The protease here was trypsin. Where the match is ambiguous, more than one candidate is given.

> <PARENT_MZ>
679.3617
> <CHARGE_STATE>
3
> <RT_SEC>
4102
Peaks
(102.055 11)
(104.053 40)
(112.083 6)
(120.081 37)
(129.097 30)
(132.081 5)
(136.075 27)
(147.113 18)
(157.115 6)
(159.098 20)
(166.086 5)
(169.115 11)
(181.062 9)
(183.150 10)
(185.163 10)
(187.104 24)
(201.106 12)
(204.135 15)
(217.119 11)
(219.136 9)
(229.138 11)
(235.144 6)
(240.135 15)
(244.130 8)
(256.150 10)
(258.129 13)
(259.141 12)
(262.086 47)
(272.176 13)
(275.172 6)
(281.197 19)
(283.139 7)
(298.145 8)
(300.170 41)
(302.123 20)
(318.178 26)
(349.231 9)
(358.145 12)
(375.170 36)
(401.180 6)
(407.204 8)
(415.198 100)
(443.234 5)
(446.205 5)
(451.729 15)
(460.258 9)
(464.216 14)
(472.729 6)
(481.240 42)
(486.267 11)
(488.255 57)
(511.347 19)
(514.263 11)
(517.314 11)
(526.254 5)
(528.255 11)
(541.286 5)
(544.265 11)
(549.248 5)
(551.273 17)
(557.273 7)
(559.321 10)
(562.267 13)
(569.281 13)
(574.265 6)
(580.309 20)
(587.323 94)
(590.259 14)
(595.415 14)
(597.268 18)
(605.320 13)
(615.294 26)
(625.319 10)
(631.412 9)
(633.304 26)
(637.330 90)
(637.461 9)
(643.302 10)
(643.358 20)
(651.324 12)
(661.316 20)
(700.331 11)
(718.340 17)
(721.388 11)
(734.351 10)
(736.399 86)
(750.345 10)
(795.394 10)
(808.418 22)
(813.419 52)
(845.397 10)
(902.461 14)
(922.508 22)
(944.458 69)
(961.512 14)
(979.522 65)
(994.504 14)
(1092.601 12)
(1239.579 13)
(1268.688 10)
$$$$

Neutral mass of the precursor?
2035.063 Da, obtained as 3 × (m/z − 1.00728).

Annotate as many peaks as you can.
102.055 (imm E), 104.053 (imm M), 136.075 (imm Y), 147.113 (y1), 204.135 (y2), 244.130 (internal GSV), 262.086 (b2), 300.170 (y3-H2O), 318.178 (y3), 358.145 (b3-NH3), 375.170 (b3), 460.258 (a4), 464.216 (y4-NH3), 481.240 (y4), 488.255 (b4), 580.309 (y5), 587.323 (b5), 637.330 (y6), 736.399 (y7), 813.419 (b7), 922.508 (y9), 944.458 (b8), 961.512 (y18++), 979.522 (y10), 1092.601 (y11)

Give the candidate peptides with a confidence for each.
NM[+15.9949]IIVPEMIGSVVGVYNGK (probable)